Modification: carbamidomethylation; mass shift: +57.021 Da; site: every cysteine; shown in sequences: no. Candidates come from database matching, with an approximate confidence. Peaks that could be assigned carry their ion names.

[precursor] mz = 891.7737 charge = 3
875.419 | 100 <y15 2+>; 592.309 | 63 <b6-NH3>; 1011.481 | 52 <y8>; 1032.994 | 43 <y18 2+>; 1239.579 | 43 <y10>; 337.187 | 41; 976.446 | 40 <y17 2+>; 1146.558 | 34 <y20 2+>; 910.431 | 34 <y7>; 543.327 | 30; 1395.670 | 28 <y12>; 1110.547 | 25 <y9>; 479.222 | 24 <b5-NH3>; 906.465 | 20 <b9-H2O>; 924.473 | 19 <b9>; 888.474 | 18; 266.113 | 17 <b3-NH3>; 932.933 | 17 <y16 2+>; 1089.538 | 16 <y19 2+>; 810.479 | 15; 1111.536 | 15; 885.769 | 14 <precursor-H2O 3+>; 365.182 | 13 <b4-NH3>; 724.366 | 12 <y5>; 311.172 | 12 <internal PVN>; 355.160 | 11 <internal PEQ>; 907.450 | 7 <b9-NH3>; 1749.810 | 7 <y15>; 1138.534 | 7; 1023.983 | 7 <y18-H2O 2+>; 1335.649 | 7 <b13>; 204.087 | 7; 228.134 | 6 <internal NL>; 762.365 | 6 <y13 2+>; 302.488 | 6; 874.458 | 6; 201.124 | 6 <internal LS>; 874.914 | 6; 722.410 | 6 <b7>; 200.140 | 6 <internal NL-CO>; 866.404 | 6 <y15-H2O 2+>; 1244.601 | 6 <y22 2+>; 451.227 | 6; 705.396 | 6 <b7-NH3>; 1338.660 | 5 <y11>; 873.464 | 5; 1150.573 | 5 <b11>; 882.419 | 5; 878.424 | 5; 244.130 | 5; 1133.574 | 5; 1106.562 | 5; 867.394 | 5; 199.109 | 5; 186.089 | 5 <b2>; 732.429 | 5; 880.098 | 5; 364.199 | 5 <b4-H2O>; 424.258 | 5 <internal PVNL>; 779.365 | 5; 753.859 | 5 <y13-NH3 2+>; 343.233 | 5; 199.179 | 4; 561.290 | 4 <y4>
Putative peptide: QGPVNLLSDPEQGVEVTGQ[Deamidated]YEREK (95%)
Elemental formula: C114H181N31O43
Error: +2.4 ppm
Bonds covered: 16 of 23
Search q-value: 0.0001
Source protein: Inter-alpha-trypsin inhibitor heavy chain H4 (ITIH4, Q14624)
Organism: Homo sapiens
Neutral mass: 2672.299 Da
Order taken from the database: Q1-G2, P3-V4, P10-E11, G18-Q19, E21-K24

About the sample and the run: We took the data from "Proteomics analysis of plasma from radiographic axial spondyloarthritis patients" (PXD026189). The sample was obtained from Homo sapiens. Plasma proteomics of biologic-naive axial spondyloarthritis patients before and during treatment with the TNF inhibitor adalimumab, sampled at baseline, day 3-5, week 2 and week 14. Patients were classified as responders or non-responders by ASAS20 at week 14 to find markers of treatment effect and response. Recorded for this sample: material: depleted plasma; time: baseline; treatment: none (pre-treatment); clinical group: axial spondyloarthritis, responder. Proteins were proteolysed with trypsin. Instrument used: Q Exactive HF.